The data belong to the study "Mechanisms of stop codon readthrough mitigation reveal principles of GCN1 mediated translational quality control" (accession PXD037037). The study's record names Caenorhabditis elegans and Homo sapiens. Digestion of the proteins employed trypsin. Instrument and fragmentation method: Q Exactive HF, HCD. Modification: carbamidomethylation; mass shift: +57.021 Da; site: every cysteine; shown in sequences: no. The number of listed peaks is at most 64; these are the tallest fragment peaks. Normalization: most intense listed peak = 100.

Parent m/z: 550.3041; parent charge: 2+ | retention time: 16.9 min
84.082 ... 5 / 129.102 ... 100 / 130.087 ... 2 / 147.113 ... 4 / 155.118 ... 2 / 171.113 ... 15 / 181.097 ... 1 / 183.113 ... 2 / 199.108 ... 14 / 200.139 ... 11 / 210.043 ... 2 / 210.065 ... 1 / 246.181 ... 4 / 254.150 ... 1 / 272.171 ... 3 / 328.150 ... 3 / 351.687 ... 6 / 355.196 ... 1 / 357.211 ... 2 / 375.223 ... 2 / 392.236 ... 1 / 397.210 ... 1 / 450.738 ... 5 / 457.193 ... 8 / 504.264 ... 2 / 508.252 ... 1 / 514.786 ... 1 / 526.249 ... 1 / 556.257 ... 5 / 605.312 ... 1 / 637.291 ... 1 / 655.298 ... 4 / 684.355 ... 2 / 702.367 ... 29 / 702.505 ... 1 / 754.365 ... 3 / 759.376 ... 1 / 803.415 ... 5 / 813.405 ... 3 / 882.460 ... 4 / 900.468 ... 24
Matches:
#1 AKPTPTEEVK (prob. 0.99)
Elemental formula: C48H82N12O17
Theoretical neutral mass: 1098.5921 Da
Precursor mass error: +1.4 ppm
Backbone bonds with an ion: 9 of 9
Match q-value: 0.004
Protein match: PERMeable eggshell (perm-4, O44144)
Organism: Caenorhabditis elegans
Neutral mass: 1098.594 Da
Residues whose order the peaks leave open: none
Fragment matches: 147.113 -> y1 | 246.181 -> y2 | 375.223 -> y3 | 504.264 -> y4 | 605.312 -> y5 | 702.367 -> y6 | 351.687 -> y6^2+ | 803.415 -> y7 | 900.468 -> y8 | 450.738 -> y8^2+ | 514.786 -> y9^2+ | 200.139 -> b2 | 129.102 -> y1-H2O | 130.087 -> y1-NH3 | 357.211 -> y3-H2O | 684.355 -> y6-H2O | 882.460 -> y8-H2O | 183.113 -> b2-NH3 | 328.150 -> int(PTE) | 397.210 -> int(PTPT) | 457.193 -> int(PTEE) | 526.249 -> int(PTPTE) | 556.257 -> int(PTEEV) | 655.298 -> int(PTPTEE) | 84.082 -> imm(K-NH3)